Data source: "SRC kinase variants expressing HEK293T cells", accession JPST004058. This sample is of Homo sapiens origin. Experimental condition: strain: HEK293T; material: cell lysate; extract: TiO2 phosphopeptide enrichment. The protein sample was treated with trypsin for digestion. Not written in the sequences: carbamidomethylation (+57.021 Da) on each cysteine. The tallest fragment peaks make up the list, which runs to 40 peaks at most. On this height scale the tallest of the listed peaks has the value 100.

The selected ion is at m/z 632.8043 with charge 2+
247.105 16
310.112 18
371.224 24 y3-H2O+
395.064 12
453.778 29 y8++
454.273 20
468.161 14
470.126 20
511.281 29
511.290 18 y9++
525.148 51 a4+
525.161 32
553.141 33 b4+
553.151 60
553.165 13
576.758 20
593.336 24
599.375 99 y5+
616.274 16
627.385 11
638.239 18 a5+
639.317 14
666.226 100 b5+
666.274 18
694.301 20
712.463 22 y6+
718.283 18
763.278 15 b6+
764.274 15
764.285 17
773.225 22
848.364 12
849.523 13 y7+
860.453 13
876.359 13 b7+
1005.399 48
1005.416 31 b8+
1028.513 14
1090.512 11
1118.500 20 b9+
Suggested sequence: Y[Phospho]DGHLPIEIK (confidence 0.99)
Mods: phosphorylation on Y1 | Chemical formula: C55H86N13O19P | Calculated mass: 1263.5901 Da | Share of listed intensity explained: 48% | Cleavages seen: 9 of 9 | Neutral mass: 1263.594 Da | Order not shown by the fragments: none